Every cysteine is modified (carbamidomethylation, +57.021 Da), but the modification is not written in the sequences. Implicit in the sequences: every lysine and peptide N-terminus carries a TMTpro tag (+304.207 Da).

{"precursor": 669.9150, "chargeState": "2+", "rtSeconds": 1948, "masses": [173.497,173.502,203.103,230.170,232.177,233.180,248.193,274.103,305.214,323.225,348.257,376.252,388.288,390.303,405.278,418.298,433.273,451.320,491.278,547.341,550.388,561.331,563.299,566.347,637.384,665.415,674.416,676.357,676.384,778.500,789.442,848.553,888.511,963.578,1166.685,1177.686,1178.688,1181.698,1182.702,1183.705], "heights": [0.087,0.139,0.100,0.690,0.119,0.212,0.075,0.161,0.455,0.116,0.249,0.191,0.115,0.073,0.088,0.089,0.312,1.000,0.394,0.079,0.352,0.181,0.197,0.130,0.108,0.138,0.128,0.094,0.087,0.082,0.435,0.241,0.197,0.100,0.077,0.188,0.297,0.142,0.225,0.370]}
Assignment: AGQVDLK - 0.80 / AGQVLDK - 0.05
Observed mass: 1337.815 Da
Ion assignments, assuming the first: 305.214 [cleaved tag]; 348.257 [a(1)]; 376.252 [b(1)]; 405.278 [a(2)]; 433.273 [b(2)]; 451.320 [y(1)]; 561.331 [b(3)]; 778.500 [y(4)]; 888.511 [b(6)]; 963.578 [y(6)]

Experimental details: The sample was obtained from Rattus norvegicus. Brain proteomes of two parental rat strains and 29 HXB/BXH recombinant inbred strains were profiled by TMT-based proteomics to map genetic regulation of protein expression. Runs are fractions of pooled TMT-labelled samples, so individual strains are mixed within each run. Cleavage enzyme: trypsin. The measurements used Orbitrap Fusion as the mass spectrometer and HCD for fragmentation.